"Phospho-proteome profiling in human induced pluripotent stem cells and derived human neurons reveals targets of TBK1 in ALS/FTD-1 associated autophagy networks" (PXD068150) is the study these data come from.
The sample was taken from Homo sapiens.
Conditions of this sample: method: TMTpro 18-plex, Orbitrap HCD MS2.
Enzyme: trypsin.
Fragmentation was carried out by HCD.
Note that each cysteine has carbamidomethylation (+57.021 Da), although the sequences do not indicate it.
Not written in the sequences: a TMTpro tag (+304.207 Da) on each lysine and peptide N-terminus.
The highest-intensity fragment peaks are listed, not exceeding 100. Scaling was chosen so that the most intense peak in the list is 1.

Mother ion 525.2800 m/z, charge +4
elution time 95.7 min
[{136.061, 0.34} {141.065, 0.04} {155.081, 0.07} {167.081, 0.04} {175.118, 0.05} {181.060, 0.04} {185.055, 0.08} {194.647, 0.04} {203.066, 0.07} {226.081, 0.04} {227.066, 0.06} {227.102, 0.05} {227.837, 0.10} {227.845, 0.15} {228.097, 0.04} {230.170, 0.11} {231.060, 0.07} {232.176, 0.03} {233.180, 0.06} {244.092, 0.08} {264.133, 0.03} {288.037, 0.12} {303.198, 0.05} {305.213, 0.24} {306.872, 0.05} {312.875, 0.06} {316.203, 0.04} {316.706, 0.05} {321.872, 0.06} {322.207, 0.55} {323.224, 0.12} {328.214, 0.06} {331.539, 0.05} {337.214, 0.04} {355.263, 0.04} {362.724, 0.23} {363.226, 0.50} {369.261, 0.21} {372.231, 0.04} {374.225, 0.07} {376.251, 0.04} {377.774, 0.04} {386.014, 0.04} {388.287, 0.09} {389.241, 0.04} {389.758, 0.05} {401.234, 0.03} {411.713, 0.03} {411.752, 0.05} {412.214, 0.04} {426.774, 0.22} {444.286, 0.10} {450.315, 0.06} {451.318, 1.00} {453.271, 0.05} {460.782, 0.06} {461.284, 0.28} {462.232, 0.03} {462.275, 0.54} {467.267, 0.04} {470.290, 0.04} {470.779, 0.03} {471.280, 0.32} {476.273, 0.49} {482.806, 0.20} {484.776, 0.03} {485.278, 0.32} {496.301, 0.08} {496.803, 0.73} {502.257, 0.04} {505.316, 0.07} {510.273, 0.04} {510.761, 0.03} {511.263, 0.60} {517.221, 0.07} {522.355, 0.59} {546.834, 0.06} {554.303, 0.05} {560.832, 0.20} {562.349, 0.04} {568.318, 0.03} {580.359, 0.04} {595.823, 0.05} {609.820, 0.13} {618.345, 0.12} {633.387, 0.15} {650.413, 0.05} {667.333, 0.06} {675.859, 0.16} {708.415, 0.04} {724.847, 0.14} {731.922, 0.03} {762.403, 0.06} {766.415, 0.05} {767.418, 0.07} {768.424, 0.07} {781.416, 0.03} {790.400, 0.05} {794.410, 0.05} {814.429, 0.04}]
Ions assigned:
y1 +K	451.318
y2 +A	522.355
y3 +Q	650.413
b1^2 +K	369.261
b2^2 +D	426.774
b3^2 +S[+79.9663]	510.273
b5^2 +AQ	609.820
b6^2 +D	667.333
b7^2 +D	724.847
y3-17	633.387
b3-98^2	461.284
b4-98^2	496.803
b5-98^2	560.832
b6-98^2	618.345
b7-98^2	675.859
cleaved tag	305.213
Proposed sequence: KDS[+79.9663]AQDDQAK, 99%
PTMs: phosphorylation on S3; Chemical formula: C67[13C]21H148N17[15N]6O32P; Matched intensity: 35%; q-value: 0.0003